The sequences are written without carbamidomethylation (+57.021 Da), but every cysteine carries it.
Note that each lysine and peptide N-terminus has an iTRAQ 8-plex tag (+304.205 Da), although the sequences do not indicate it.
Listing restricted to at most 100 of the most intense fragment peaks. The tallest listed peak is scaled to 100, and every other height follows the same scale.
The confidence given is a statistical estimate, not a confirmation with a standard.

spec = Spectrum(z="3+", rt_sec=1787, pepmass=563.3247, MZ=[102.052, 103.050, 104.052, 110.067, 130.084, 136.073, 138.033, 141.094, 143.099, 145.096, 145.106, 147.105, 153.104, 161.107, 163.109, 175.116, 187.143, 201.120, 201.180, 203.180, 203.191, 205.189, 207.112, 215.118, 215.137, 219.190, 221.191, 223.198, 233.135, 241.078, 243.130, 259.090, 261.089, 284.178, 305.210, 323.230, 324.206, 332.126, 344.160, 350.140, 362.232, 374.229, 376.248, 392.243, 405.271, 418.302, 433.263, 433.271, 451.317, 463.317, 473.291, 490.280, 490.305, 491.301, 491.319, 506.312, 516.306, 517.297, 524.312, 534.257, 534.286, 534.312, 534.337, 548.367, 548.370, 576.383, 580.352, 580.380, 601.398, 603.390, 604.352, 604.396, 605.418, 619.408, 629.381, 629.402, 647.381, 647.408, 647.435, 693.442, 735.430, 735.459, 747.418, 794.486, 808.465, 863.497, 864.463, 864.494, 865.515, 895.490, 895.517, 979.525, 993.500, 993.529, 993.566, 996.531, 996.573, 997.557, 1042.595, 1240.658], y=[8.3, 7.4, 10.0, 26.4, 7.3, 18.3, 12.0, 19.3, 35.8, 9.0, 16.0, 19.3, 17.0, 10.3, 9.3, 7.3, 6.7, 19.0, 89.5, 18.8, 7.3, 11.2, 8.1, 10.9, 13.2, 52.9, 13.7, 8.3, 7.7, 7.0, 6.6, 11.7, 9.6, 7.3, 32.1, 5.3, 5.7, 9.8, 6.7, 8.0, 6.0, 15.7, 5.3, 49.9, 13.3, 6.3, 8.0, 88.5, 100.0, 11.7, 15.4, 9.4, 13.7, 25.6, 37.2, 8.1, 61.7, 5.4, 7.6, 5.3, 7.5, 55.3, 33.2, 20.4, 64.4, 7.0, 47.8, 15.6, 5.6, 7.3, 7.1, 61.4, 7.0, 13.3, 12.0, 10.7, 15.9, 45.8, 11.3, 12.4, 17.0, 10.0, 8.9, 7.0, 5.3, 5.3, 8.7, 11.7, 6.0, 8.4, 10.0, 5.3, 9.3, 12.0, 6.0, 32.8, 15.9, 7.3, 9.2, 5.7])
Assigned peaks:
y1 +K: 451.317
y2 +P: 548.370
b1 +S: 392.243
b2 +V: 491.319
b3 +L: 604.396
b4 +M: 735.430
b5 +E: 864.494
b6 +E: 993.529
a2: 463.317
imm. M: 104.052
intact tag: 305.210
Candidates:
1) SVLMEEFPK	almost certain
PTMs: only the fixed ones
Elemental formula: C63[13C]14H126N16[15N]2O21S
Share of listed intensity explained: 23%
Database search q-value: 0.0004
Organism: Arachis hypogaea
Observed mass: 1686.952 Da

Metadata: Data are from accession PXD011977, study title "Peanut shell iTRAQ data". Taxon: Arachis hypogaea. Conditions of this sample: run type: fraction series; material: shell; extract: high-pH reversed-phase peptide fraction; itraq channels: mixed treatment conditions. The protease used was trypsin. The peptides were measured on TripleTOF 5600.